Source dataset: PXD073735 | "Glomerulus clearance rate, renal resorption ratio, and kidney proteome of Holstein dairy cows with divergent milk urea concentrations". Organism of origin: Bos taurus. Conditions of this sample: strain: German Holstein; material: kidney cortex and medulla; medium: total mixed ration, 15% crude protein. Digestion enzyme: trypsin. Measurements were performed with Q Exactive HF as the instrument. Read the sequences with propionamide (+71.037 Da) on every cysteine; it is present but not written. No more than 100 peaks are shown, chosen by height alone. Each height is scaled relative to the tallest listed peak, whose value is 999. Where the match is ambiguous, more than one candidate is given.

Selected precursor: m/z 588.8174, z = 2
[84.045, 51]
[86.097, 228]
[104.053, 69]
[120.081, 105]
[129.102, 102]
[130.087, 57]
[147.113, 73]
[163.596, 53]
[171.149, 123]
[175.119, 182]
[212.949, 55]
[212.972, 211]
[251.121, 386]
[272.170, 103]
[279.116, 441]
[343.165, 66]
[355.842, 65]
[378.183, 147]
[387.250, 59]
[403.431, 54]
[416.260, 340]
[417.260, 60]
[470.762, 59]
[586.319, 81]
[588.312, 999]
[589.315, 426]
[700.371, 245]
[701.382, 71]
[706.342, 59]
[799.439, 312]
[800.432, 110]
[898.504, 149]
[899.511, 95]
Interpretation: MFVVNTNVPR [90%]
Modified residues: none
Theoretical neutral mass: 1175.6121 Da
Precursor mass error: +6.9 ppm
Bond coverage: 5 of 9
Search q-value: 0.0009
Observed mass: 1175.620 Da
Specificity: one end was not made by the enzyme
Order taken from the database: M1-F2, N5-V8
Fragment matches: M immonium = 104.05, F immonium = 120.08, y1 = 175.12, a2 = 251.12, y2 = 272.17, b2 = 279.12, b3 = 378.18, y6 = 700.37, y7 = 799.44, y8 = 898.50, y8 M+1 = 899.51